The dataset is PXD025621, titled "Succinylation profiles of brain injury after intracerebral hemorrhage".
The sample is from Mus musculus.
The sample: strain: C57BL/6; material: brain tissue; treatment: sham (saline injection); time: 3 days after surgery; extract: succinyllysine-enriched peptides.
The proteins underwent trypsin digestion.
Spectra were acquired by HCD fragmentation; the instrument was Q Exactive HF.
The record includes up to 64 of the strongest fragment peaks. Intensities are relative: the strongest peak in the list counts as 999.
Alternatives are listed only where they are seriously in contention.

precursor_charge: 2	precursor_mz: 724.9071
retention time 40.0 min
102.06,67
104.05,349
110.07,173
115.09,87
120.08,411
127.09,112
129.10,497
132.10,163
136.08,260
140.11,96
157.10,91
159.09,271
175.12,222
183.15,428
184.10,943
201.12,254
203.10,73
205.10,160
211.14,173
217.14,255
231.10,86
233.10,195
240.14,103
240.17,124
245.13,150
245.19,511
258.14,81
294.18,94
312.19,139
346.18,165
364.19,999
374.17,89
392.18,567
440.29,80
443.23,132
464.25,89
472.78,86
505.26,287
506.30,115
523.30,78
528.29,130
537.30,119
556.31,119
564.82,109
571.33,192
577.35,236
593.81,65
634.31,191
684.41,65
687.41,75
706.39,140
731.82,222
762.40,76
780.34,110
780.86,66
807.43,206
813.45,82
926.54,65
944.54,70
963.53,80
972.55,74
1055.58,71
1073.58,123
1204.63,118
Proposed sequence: K[Succinyl]YLEKPITMLL (high, 99%)
Mods: succinylation on K1
Molecular formula: C68H113N13O19S
Calculated mass: 1447.7996 Da
Explained intensity: 46%
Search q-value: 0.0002
Protein match: Dihydrolipoyllysine-residue acetyltransferase component of pyruvate dehydrogenase complex, mitochondrial (Dlat, Q8BMF4)
Neutral mass: 1447.800 Da
Order not fixed by the main ion series: K1-Y2, P6-I7
Ion assignments: {"364.19": "a2", "392.18": "b2", "245.19": "y2", "104.05": "immonium M", "505.26": "b3", "136.08": "immonium Y", "201.12": "a1", "634.31": "b4", "346.18": "internal-ITM", "132.10": "y1", "312.19": "internal-PIT", "443.23": "internal-PITM", "528.29": "b8-18(2+)", "1073.58": "b8", "537.30": "b8(2+)", "556.31": "internal-PITML", "1204.63": "b9", "294.18": "internal-PIT-18", "374.17": "b2-18", "472.78": "y8(2+)", "440.29": "internal-KPIT", "762.40": "b5", "687.41": "y6", "972.55": "b7", "1055.58": "b8-18", "944.54": "y8", "102.06": "immonium E", "593.81": "b9-18(2+)", "926.54": "y8-18"}